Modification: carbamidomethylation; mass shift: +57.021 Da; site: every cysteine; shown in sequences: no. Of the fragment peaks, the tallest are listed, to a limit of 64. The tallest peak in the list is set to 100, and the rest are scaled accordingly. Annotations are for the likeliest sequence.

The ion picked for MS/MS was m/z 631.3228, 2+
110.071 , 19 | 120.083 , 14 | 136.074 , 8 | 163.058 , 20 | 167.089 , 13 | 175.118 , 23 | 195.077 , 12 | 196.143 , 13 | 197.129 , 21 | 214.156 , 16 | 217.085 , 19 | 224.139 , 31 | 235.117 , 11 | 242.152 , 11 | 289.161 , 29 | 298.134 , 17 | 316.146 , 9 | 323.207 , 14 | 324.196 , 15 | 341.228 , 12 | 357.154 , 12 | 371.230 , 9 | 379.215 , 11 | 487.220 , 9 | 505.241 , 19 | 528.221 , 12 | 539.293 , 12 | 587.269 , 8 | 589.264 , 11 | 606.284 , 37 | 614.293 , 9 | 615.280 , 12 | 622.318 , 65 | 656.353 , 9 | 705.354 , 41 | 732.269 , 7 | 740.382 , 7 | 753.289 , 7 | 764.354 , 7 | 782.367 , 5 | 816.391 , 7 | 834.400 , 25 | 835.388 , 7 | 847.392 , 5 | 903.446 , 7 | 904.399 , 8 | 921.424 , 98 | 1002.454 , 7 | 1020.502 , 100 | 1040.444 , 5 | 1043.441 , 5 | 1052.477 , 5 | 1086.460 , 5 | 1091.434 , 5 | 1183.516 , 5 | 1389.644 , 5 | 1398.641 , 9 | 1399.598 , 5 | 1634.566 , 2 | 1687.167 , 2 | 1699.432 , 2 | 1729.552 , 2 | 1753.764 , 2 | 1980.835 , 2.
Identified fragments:
175.12: y(1)
214.16: a(2)
224.14: b(2)-H2O
242.15: b(2)
289.16: y(2)
323.21: b(3)-H2O
324.20: b(3)-NH3
487.22: y(4)-H2O
505.24: y(4)
589.26: y(5)-NH3
606.28: y(5)
622.32: precursor-H2O++
656.35: b(6)
705.35: y(6)
740.38: b(7)-NH3
816.39: y(7)-H2O
834.40: y(7)
904.40: y(8)-NH3
921.42: y(8)
1020.50: y(9)
Best hit: QLVSEVTSENR
Conf.: 99%
Mods: none
Calculated monoisotopic mass: 1260.6310 Da
Precursor mass error: +0.0 ppm
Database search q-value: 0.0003
Neutral mass: 1260.631 Da
Order not shown by the fragments: Q1-L2, S8-E9

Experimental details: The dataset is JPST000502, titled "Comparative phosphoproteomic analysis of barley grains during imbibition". The sample: organism: Hordeum vulgare; strain: Golden Promise; material: embryo; extract: phosphopeptide enrichment (HAMMOC, titania). The proteins underwent trypsin digestion. These spectra were measured on TripleTOF 5600.